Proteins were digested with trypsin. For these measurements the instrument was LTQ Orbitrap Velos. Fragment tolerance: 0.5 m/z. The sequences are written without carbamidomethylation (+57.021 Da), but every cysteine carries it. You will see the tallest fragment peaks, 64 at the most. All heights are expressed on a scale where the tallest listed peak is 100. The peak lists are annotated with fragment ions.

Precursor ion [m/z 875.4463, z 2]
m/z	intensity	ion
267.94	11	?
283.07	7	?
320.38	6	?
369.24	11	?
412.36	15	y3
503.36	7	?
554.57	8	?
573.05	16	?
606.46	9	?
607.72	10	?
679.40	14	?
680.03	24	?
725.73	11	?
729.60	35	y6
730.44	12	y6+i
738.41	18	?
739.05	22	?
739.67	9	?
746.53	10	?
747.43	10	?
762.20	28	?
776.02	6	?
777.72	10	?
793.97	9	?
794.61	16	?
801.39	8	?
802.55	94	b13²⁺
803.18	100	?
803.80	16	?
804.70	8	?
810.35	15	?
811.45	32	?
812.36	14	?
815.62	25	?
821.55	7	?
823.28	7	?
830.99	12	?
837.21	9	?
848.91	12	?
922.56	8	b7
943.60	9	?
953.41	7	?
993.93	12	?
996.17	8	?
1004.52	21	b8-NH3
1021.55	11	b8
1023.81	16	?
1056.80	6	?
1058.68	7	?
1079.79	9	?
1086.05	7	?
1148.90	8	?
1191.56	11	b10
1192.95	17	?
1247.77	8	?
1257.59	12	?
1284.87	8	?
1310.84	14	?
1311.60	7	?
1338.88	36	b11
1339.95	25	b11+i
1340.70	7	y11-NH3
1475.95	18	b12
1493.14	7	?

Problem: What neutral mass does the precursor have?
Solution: First m/z − 1.00728, then × 2: 1748.878 Da.

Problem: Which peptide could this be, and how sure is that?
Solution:
1) NYDRVNCVGLFHKK (confidence 99%)

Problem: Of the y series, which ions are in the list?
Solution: y3 and y6.